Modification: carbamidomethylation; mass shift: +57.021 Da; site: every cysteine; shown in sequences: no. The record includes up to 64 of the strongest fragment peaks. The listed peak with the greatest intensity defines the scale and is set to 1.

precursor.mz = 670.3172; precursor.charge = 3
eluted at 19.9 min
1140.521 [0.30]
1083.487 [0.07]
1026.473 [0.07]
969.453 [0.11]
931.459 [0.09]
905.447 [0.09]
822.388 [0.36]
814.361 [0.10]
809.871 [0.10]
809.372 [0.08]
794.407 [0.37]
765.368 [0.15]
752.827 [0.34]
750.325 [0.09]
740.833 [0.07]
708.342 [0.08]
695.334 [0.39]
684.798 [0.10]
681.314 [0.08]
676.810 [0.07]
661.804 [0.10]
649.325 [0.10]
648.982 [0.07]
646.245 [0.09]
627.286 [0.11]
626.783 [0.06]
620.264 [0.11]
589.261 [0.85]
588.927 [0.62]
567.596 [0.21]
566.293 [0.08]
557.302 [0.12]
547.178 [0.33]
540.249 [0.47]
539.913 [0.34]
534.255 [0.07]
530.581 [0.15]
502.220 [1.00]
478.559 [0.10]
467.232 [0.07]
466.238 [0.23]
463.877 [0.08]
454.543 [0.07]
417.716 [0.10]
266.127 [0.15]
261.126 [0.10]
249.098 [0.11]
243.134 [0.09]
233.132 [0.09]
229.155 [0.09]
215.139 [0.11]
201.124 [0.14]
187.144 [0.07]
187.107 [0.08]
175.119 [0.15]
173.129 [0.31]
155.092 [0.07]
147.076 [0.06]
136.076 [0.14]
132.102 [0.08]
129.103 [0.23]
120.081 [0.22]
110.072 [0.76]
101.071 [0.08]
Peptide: HQSLRPDEDSSHDLM(ox)LL
How sure: probable
Mods: oxidation on M15
Share of listed intensity explained: 19%
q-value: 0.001
Protein: Kallikrein-2 (KLK2, P20151)
Position in protein: 108-124
Organism: Homo sapiens
Matched peaks: 110.072 -> H immonium | 752.827 -> b13^2+ | 466.238 -> b4 | 266.127 -> b2 | 249.098 -> b2-17 | 809.871 -> b14^2+ M+1 | 417.716 -> b7^2+ | 931.459 -> y8 | 809.372 -> b14^2+ | 132.102 -> y1 | 101.071 -> Q immonium | 626.783 -> b11^2+

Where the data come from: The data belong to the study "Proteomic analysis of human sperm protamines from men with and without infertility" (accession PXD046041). Material from Homo sapiens was analysed. Recorded for this sample: material: sperm; extract: acid-extracted protamines, gel bands of protamine 1 and 2. The digestion used trypsin. Acquired on Orbitrap Fusion Lumos.